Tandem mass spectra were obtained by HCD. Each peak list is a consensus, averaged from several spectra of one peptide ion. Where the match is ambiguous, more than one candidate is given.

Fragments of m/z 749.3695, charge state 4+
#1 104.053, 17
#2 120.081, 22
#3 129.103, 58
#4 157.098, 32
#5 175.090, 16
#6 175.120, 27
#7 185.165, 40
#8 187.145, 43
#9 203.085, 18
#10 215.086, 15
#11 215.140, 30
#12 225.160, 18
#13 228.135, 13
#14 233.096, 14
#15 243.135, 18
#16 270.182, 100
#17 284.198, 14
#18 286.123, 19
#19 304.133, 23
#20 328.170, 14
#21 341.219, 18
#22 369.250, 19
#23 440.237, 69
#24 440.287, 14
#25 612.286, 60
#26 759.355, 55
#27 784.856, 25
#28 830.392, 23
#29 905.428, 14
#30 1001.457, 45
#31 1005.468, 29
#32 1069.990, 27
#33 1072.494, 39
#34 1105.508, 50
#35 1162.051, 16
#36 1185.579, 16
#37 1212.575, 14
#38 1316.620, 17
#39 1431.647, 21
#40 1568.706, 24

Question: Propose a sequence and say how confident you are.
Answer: GVIVAMTLAEAEAAVHDMLAGNAFGDAGHR - firm, 99%

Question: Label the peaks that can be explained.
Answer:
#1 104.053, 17 [Imm-M]
#2 120.081, 22 [Imm-F]
#3 129.103, 58 [a2]
#4 157.098, 32 [b2]
#5 175.090, 16 [AM-CO internal]
#6 175.120, 27 [y1]
#7 185.165, 40 [?]
#8 187.145, 43 [TL-CO internal]
#9 203.085, 18 [AM internal]
#10 215.086, 15 [MT-H2O internal]
#11 215.140, 30 [TL internal]
#12 225.160, 18 [?]
#13 228.135, 13 [?]
#14 233.096, 14 [MT internal]
#15 243.135, 18 [?]
#16 270.182, 100 [b3]
#17 284.198, 14 [IVA internal]
#18 286.123, 19 [AMT-H2O internal]
#19 304.133, 23 [AMT internal]
#20 328.170, 14 [?]
#21 341.219, 18 [?]
#22 369.250, 19 [b4]
#23 440.237, 69 [y4]
#24 440.287, 14 [b5]
#25 612.286, 60 [y6]
#26 759.355, 55 [y7]
#27 784.856, 25 [y15(2+)]
#28 830.392, 23 [y8]
#29 905.428, 14 [?]
#30 1001.457, 45 [y10]
#31 1005.468, 29 [y20(2+)]
#32 1069.990, 27 [y21(2+)]
#33 1072.494, 39 [y11]
#34 1105.508, 50 [y22(2+)]
#35 1162.051, 16 [y23(2+)]
#36 1185.579, 16 [?]
#37 1212.575, 14 [y24(2+)]
#38 1316.620, 17 [y13]
#39 1431.647, 21 [y14]
#40 1568.706, 24 [y15]